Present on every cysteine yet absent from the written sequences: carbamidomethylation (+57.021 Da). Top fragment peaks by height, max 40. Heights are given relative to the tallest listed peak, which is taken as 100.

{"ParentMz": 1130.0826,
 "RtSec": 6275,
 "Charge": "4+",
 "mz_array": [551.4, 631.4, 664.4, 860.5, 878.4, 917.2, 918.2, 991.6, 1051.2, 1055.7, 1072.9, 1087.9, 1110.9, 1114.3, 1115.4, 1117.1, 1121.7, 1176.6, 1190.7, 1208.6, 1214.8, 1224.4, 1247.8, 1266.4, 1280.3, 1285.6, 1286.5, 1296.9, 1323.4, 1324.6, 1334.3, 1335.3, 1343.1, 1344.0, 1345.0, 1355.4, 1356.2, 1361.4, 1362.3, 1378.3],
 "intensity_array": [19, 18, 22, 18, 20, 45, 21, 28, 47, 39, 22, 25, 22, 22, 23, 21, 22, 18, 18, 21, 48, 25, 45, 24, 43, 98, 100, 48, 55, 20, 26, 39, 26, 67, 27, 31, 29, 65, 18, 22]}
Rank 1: no reliable match

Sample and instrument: The sample was prepared from Mus musculus. Conditions of this sample: material: brain HA immunoprecipitate, HA-MOP gel band; genotype: HA-MOP knock-in (HA-tagged Oprm1); treatment: fentanyl; dose: 300 µg/kg i.p; time: 15 min; extract: anti-HA immunoprecipitation, in-gel tryptic digest. Proteolysis was carried out with trypsin. Instrument: LTQ Orbitrap Velos (fragmentation by CID). Low-resolution MS/MS; allow 0.5 m/z on fragment masses.